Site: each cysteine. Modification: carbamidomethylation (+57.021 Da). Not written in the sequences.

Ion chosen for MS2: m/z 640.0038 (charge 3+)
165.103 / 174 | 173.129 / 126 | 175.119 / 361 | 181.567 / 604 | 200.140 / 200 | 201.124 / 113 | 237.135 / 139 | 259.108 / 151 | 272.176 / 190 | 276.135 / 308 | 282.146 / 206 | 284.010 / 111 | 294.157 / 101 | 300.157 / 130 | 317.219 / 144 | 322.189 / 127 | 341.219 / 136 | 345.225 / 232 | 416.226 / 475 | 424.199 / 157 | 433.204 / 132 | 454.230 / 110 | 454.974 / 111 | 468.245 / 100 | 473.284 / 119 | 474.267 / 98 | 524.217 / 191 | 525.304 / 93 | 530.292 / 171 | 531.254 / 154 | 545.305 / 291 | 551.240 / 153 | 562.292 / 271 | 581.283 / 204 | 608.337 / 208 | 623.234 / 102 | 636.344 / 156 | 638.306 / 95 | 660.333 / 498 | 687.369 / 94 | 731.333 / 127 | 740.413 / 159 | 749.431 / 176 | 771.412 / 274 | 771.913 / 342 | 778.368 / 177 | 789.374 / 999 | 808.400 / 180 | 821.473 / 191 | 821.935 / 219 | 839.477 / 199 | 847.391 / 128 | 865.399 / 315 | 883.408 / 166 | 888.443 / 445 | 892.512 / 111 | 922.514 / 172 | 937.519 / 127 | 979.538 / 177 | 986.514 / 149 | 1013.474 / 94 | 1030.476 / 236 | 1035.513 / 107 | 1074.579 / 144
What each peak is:
  317.219 y2
  937.519 y8
  1074.579 y9
  687.369 y11++
  771.412 y13++
  821.935 y14++
  276.135 b2
  259.108 b2-NH3
  771.913 y13++ 13C
Sequence: FQTPAEK(+42.01)HAFMGTLKK(+42.01)
Confidence in the match: 0.20
Could also be: FQTPAEK(+42.01)HAFMGTLK(+42.01)K - 0.20
Observed mass: 1916.990 Da

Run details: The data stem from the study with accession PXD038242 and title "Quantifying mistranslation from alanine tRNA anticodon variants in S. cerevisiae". Sampled organism(s): Saccharomyces cerevisiae. Sample conditions: material: cells; medium: medium lacking leucine and uracil. The peptides come from proteins digested with trypsin. Mass spectrometer Orbitrap Eclipse, fragmentation HCD.